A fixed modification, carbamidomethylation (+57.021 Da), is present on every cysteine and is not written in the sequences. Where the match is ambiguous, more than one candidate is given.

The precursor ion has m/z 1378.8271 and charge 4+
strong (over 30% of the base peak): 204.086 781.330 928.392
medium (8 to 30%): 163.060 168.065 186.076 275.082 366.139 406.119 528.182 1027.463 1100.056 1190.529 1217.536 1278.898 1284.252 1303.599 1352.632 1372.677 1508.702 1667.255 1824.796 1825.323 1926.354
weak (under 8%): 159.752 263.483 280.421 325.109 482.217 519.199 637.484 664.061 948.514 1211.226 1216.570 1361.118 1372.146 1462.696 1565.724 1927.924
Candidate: CNMIN[Glycan:HexNAc2Hex9]GTDGDSFHPLITKDEVLYVFPSDFCR (prob. 0.90)
Mods: an N-glycan of composition HexNAc2Hex9 on N5 | Precursor error: -1.4 ppm | Bond coverage: 10 of 30 | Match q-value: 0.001 | Protein match: Lysosome membrane protein 2 (SCARB2, Q14108) | Residues: 245-275 | Neutral mass: 5511.279 Da
Peak annotations: 168.07 ox HexNAc-2H2O | 186.08 ox HexNAc-H2O | 204.09 ox HexNAc | 275.08 b2 | 366.14 ox HexHexNAc | 406.12 b3 | 482.22 y3 | 519.20 b4 | 528.18 ox Hex2HexNAc | 781.33 y6 | 928.39 y7 | 1027.46 y8 | 1100.06 y18^2+ | 1190.53 y9 | 1216.57 Y0^3+ | 1284.25 Y1^3+ | 1303.60 y10

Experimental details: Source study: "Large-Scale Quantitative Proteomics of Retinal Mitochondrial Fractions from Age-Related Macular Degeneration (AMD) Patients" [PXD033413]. The sample originates from Homo sapiens. The sample: material: retinal pigment epithelium, organelle-enriched fraction; clinical group: no AMD (Minnesota Grading System stage 1). The protease here was trypsin. What were the spectra measured on? Orbitrap Fusion Lumos.